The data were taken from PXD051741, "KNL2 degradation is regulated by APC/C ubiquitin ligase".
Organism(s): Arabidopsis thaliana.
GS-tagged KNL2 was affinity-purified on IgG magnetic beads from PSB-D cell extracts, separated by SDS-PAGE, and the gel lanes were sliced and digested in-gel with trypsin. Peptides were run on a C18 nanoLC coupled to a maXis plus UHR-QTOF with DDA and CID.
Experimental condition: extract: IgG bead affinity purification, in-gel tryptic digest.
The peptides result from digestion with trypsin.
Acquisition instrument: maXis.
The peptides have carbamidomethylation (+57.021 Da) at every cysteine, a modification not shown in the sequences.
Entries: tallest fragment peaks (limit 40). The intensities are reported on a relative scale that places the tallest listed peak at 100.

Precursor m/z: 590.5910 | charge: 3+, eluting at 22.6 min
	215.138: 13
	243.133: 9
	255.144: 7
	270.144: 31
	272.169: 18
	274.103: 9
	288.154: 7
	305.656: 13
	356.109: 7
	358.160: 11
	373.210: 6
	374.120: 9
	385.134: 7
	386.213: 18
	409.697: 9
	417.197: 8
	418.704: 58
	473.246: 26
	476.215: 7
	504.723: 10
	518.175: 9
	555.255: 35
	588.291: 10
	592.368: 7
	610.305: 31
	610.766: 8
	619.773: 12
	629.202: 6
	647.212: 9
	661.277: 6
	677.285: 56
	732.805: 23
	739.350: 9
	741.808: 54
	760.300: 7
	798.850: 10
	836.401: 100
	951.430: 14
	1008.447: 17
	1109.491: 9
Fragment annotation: 272.169 y2, 386.213 y3, 473.246 y4, 610.305 y5, 305.656 y5 2+, 739.350 y6, 836.401 y7, 418.704 y7 2+, 951.430 y8, 476.215 y8 2+, 1008.447 y9, 504.723 y9 2+, 1109.491 y10, 555.255 y10 2+, 619.773 y11 2+, 677.285 y12 2+, 741.808 y13 2+, 288.154 b3, 417.197 b4, 661.277 b6, 255.144 y2-NH3, 409.697 y7-H2O 2+, 610.766 y11-H2O 2+, 732.805 y13-H2O 2+, 270.144 b3-H2O, 215.138 LE-CO internal, 243.133 LE internal, 274.103 TGD internal, 356.109 EDE-H2O internal, 358.160 LED internal, 374.120 EDE internal
Candidate peptides:
  SSLEDETGDPEHSNPR (near certain)
Chemical formula: C70H108N22O32
Monoisotopic mass: 1768.7500 Da
Precursor error: +0.7 ppm
Share of listed intensity explained: 90%
Residues whose order the peaks leave open: S1-L3, P15-R16